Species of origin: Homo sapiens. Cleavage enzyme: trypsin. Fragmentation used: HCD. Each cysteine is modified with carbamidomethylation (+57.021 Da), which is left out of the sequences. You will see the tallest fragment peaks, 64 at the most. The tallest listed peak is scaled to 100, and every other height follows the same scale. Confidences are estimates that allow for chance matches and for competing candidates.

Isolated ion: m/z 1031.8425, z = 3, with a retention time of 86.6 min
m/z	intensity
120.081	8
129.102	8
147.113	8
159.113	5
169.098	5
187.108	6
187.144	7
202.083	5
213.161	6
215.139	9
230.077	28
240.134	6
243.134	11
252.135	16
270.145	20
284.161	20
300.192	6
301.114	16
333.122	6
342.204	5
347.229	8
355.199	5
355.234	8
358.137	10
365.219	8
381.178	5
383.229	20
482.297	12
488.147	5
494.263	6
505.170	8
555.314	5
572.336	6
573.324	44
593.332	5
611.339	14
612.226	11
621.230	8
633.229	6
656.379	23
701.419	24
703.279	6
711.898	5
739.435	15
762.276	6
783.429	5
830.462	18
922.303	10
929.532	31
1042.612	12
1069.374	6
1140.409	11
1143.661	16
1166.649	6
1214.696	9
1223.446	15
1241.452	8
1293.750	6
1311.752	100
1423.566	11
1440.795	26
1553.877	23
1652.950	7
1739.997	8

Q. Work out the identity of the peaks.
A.
120.081  immonium F
129.102  y1-H2O+
147.113  y1+
159.113  internal-SV-CO
169.098  internal-PA
187.108  internal-SV
187.144  internal-TL-CO
202.083  a2+
213.161  internal-VL
215.139  internal-TL
230.077  b2+
243.134  internal-LE
252.135  internal-PAT-H2O
270.145  internal-PAT
300.192  internal-LSV
301.114  b3+
333.122  internal-GM[Oxidation]Q
342.204  y6-H2O++
347.229  y3+
355.199  internal-EKP
358.137  b4+
383.229  internal-PATI
482.297  internal-PATIV
488.147  b5-NH3+
505.170  b5+
555.314  y5-H2O+
572.336  y10++
573.324  y5+
611.339  internal-PATIVE
633.229  b6+
656.379  y12++
701.419  y6+
711.898  y13-H2O++
762.276  b7+
830.462  y7+
922.303  b8+
929.532  y8+
1042.612  y9+
1069.374  b9+
1140.409  b10+
1143.661  y10+
1214.696  y11+
1223.446  b11-H2O+
1241.452  b11+
1293.750  y12-H2O+
1311.752  y12+
1423.566  b13-H2O+
1440.795  y13+
1553.877  y14+
1652.950  y15+

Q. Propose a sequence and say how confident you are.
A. NDAGM[Oxidation]QECFATLSVLEPATIVEKPESIK, near certain, 99%

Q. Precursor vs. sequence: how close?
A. With a calculated m/z of 1031.8421, the error comes to +0.3 ppm.